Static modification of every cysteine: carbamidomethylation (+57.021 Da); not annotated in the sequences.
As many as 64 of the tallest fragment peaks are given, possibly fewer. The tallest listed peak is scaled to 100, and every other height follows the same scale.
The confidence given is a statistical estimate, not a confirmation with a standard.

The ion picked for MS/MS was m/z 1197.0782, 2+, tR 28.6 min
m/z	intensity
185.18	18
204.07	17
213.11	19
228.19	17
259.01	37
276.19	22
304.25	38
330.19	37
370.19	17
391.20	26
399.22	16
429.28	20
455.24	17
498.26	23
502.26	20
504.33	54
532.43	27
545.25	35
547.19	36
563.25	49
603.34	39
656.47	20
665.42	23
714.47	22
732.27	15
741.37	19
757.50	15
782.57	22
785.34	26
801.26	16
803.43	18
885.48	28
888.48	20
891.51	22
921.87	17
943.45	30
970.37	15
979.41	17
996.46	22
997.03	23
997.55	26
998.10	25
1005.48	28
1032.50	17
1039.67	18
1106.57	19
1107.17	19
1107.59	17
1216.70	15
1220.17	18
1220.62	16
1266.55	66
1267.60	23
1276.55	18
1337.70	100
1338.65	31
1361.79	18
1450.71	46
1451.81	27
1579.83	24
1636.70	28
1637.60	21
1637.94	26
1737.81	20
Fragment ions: a2 = 185.18 | b2 = 213.11 | y2 = 304.25 | y3 = 391.20 | b4 = 429.28 | y4 = 504.33 | y5 = 603.34 | b6 = 656.47 | y7-NH3 = 714.47 | b7 = 757.50 | y8 = 891.51 | b9 = 943.45 | y9 = 1005.48 | b10-NH3 = 1039.67 | y10 = 1106.57 | y11 = 1266.55 | y11 isotope = 1267.60 | y12 = 1337.70 | y12 isotope = 1338.65 | y13 = 1450.71 | y13 isotope = 1451.81 | y14 = 1579.83 | y15 = 1636.70 | y15 isotope = 1637.60 | y16 = 1737.81
First choice: IVTDLNTGEIACTNCGAVLSER
Est. probability: 99%
Other possibilities: none close
Modifications: only the fixed ones
Backbone bonds with an ion: 15 of 21
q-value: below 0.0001
From protein: Transcription factor TFIIB cyclin-related (Nmar_0979, A9A3E3)
Taxon: Nitrosopumilus maritimus
Order not shown by the fragments: I1-V2, T3-D4, L5-N6, C15-A17, E21-R22

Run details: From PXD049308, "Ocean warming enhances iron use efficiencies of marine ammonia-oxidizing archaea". The sample comes from Nitrosopumilus maritimus SCM1. Sample details: strain: SCM1; material: whole cells; medium: trace metal clean medium with 1 mM ammonia. Digested with trypsin. Instrument = Orbitrap Fusion. Expect fragment mass errors of up to 0.5 m/z.